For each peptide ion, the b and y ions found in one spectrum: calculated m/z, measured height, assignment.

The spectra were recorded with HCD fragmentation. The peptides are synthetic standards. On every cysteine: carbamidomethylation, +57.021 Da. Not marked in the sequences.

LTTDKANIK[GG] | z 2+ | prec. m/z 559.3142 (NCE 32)
215.1390 45 b2
261.1557 100 y1
374.2398 29 y2
431.2137 4 b4
452.2484 8 y7(2+)
488.2827 11 y3
559.3086 20 b5
630.3457 10 b6
687.4148 13 y5
744.3887 34 b7
802.4418 23 y6
857.4727 28 b8
903.4894 91 y7
1004.5371 33 y8

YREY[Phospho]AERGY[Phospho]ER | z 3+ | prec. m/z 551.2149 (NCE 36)
175.1190 55 y1
304.1616 10 y2
320.1717 21 b2
346.6256 11 b4(2+)
380.6605 34 y5(2+)
445.1818 4 y6(2+)
449.2143 32 b3
480.7004 13 y7(2+)
524.7160 30 b7(2+)
547.1912 14 y3
553.2267 18 b8(2+)
602.2152 26 y8(2+)
604.2126 100 y4
666.7365 55 y9(2+)
674.7416 32 b9(2+)
692.2440 25 b4
739.2629 31 b10(2+)
763.2811 29 b5
892.3237 27 b6

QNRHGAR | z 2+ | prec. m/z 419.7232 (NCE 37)
175.1190 100 y1
220.6219 11 y4(2+)
246.1561 5 y2
268.6380 2 b4(2+)
297.1488 5 b5(2+)
303.1775 32 y3
332.6673 3 b6(2+)
355.6939 2 y6(2+)
399.2099 9 b3
440.2365 39 y4
536.2688 1 b4
593.2903 6 b5
664.3274 14 b6

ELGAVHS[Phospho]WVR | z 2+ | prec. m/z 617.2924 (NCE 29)
175.1190 64 y1
243.1339 20 b2
274.1874 16 y2
300.1554 25 b3
371.1925 32 b4
382.6656 30 y5(2+)
432.1998 26 y6(2+)
460.2667 24 y3
467.7184 73 y7(2+)
470.2609 8 b5
496.2291 100 y8(2+)
552.7711 24 y9(2+)
607.3198 10 b6
627.2650 32 y4
764.3240 31 y5
863.3923 30 y6
934.4295 38 y7
991.4509 43 y8

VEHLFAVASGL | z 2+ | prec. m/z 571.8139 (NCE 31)
132.1019 61 y1
189.1234 100 y2
229.1183 4 b2
276.1554 51 y3
347.1925 15 y4
366.1772 24 b3
398.7213 7 b7(2+)
434.2398 2 b8(2+)
446.2609 2 y5
479.2613 27 b4
626.3297 28 b5
697.3668 88 b6
796.4352 68 b7
867.4723 44 b8
954.5043 13 b9
1011.5258 9 b10

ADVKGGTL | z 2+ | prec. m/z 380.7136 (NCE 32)
132.1019 67 y1
187.0713 44 b2
233.1496 11 y2
286.1397 5 b3
315.1663 1 b7(2+)
345.1951 3 y7(2+)
347.1925 1 y4
414.2347 1 b4
471.2562 5 b5
475.2875 100 y5
528.2776 13 b6
574.3559 71 y6
629.3253 10 b7
689.3828 29 y7

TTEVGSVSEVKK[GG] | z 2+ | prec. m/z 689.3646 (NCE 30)
203.1026 22 b2
261.1557 14 y1
332.1452 42 b3
389.2507 35 y2
431.2137 11 b4
474.2614 2 y8(2+)
488.2351 4 b5
488.3191 20 y3
523.7957 3 y9(2+)
575.2672 3 b6
588.3170 4 y10(2+)
617.3617 9 y4
638.8408 2 y11(2+)
674.3356 2 b7
704.3937 55 y5
803.4622 21 y6
890.4942 25 y7
947.5156 100 y8
1046.5841 37 y9
1175.6266 17 y10

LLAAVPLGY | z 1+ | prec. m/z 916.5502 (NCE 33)
182.0812 3 y1
227.1754 9 b2
239.1026 4 y2
298.2125 30 b3
352.1867 10 y3
369.2496 38 b4
449.2395 100 y4
468.3181 8 b5
548.3079 7 y5
565.3708 3 b6

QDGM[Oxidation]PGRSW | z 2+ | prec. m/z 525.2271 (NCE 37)
205.0972 3 y1
244.0928 6 b2
292.1292 3 y2
301.1143 6 b3
301.6559 9 y5(2+)
423.1822 4 b8(2+)
448.2303 2 y3
505.2518 9 y4
602.3045 100 y5
749.3399 2 y6
806.3614 7 y7
921.3883 3 y8

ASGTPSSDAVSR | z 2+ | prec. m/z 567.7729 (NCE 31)
159.0764 11 b2
216.0979 2 b3
262.1510 2 y2
317.1456 20 b4
409.7038 50 y8(2+)
432.2565 3 y4
460.2276 5 y9(2+)
532.2543 1 y11(2+)
547.2834 3 y5
634.3155 6 y6
721.3475 8 y7
818.4003 100 y8
919.4479 2 y9
976.4694 6 y10

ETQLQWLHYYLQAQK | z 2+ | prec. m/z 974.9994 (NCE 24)
147.1128 15 y1
275.1714 22 y2
346.2085 37 y3
359.1561 24 b3
472.2402 21 b4
474.2671 21 y4
587.3511 16 y5
600.2988 25 b5
750.4145 26 y6
786.3781 26 b6
795.9250 29 y12(2+)
859.9543 33 y13(2+)
899.4622 27 b7
901.9467 16 b14(2+)
910.4781 17 y14(2+)
913.4778 49 y7
1036.5210 23 b8
1050.5367 100 y8
1163.6207 32 y9
1199.5844 16 b9
1349.7001 63 y10
1362.6477 23 b10
1475.7318 30 b11
1477.7587 25 y11
1603.7904 33 b12
1674.8275 16 b13